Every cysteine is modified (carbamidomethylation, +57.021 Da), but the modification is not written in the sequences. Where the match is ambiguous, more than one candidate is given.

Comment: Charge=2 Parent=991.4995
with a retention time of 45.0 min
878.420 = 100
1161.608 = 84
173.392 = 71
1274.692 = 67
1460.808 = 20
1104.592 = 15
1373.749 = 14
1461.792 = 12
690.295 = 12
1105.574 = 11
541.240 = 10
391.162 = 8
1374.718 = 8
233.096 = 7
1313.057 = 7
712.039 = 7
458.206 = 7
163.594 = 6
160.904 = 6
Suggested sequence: TMTGMSVLGLLPTGGYMPR
Posterior probability: 0.90
Mods: none; Chemical formula: C86H144N22O25S3; Calculated mass: 1980.9835 Da; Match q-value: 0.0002; Protein match: Glutathione import ATP-binding protein GsiA (gsiA2, A0A0D8FYC1); Neutral mass: 1980.984 Da; Order taken from the database: T1-M2, T3-G4, P12-R19
Fragment annotation: 233.10 is b2+, 391.16 is b4+, 690.30 is b7-H2O+, 878.42 is b9+, 1104.59 is b11+, 1161.61 is y11+, 1274.69 is y12+, 1373.75 is y13+, 1460.81 is y14+

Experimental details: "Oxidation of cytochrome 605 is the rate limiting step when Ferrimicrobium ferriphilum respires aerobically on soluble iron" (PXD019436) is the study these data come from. Organism(s): Ferrimicrobium acidiphilum DSM 19497. Sample details: run type: fraction series; strain: DSM 19497; material: cells; fraction: basic reverse phase fraction 07. The protease used was trypsin. Acquired on Orbitrap Fusion with HCD.